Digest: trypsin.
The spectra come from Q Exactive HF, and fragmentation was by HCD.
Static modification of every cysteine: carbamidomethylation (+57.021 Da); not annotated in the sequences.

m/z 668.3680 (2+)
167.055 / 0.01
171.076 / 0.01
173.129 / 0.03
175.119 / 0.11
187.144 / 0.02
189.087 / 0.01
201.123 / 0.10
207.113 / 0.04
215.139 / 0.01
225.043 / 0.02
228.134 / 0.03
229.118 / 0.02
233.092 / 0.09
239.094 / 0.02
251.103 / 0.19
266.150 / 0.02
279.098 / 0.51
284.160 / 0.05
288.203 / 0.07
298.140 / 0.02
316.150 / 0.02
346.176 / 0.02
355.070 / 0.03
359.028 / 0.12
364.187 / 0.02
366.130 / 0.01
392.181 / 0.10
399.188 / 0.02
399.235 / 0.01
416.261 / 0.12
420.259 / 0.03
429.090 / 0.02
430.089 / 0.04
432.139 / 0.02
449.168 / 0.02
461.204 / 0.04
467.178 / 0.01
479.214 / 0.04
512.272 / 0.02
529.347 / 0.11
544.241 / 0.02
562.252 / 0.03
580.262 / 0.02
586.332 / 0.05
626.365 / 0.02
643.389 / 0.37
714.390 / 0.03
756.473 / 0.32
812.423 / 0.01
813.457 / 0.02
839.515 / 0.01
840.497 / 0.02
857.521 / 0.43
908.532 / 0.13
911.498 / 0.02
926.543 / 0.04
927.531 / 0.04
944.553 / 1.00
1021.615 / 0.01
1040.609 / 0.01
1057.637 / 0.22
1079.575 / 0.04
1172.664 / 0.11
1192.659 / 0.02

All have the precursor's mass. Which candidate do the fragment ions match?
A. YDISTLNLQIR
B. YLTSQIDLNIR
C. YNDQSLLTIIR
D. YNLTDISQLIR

Choice A, YDISTLNLQIR. Matched b and y ions: 14 for A, 3 for B, 3 for C and 4 for D.

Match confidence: very strong
Assigned peaks: internal ST-H2O at 171.076, internal IS-CO at 173.129, y(1) at 175.119, internal TL-CO at 187.144, internal ST at 189.087, internal IS at 201.123, internal TL at 215.139, internal LN at 228.134, internal DI at 229.118, a(2) at 251.103, b(2) at 279.098, y(2) at 288.203, internal DIS-H2O at 298.140, internal DIS at 316.150, a(3) at 364.187, b(3) at 392.181, y(3)-NH3 at 399.235, y(3) at 416.261, y(7)-H2O^2 at 420.259, b(4)-H2O at 461.204, b(4) at 479.214, y(4) at 529.347, b(5)-H2O at 562.252, b(5) at 580.262, y(5)-NH3 at 626.365, y(5) at 643.389, y(6) at 756.473, y(7)-H2O at 839.515, y(7)-NH3 at 840.497, y(7) at 857.521, y(8)-H2O at 926.543, y(8)-NH3 at 927.531, y(8) at 944.553, y(9)-NH3 at 1040.609, y(9) at 1057.637, y(10) at 1172.664